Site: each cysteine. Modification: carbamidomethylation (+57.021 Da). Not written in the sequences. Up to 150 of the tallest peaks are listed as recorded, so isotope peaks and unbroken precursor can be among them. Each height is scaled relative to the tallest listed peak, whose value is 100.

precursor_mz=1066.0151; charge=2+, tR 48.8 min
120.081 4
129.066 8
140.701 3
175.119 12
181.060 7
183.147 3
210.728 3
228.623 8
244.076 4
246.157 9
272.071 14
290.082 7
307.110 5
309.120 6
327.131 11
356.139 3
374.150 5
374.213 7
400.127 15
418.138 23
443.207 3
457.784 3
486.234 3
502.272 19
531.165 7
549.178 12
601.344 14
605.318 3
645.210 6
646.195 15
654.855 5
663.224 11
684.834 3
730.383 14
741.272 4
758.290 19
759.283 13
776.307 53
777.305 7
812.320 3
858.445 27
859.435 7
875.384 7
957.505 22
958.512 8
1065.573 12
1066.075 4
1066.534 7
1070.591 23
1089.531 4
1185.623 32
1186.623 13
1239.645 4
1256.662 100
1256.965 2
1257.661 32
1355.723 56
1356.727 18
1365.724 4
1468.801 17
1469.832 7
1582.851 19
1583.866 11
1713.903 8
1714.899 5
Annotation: 175.119 [y1 +R], 246.157 [y2 +A], 374.213 [y3 +Q], 502.272 [y4 +Q], 601.344 [y5 +V], 730.383 [y6 +E], 858.445 [y7 +Q], 957.505 [y8 +V], 1070.591 [y9 +L], 1185.623 [y10 +D], 1256.662 [y11 +A], 1355.723 [y12 +V], 1468.801 [y13 +L], 1582.851 [y14 +N], 1713.903 [y15 +M], 290.082 [b2 +[+42.0106]-SC], 418.138 [b3 +Q], 549.178 [b4 +M], 663.224 [b5 +N], 776.307 [b6 +L], 875.384 [b7 +V], 1239.645 [y11-NH3], 272.071 [b2-H2O], 400.127 [b3-H2O], 531.165 [b4-H2O], 645.210 [b5-H2O], 646.195 [b5-NH3], 758.290 [b6-H2O], 759.283 [b6-NH3], 374.150 [internal QMN], 777.305 [b6 isotope], 958.512 [y8 isotope], 1186.623 [y10 isotope], 1257.661 [y11 isotope], 1356.727 [y12 isotope], 1583.866 [y14 isotope], 1714.899 [y15 isotope]
Call: [+42.0106]-SCQMNLVADLVQEVQQAR
ID confidence: 0.70
Competing matches: something else 0.30

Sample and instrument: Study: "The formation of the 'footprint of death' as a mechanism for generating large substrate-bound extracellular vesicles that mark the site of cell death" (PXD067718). Material from Homo sapiens was analysed. Recorded for this sample: strain: A431; treatment: BH3-mimetic cocktail (ABT-737 plus S63845); dose: 2.5 µM ABT-737, 0.5 µM S63845. Cleavage enzyme: trypsin. Run on Orbitrap Eclipse, fragmented with HCD.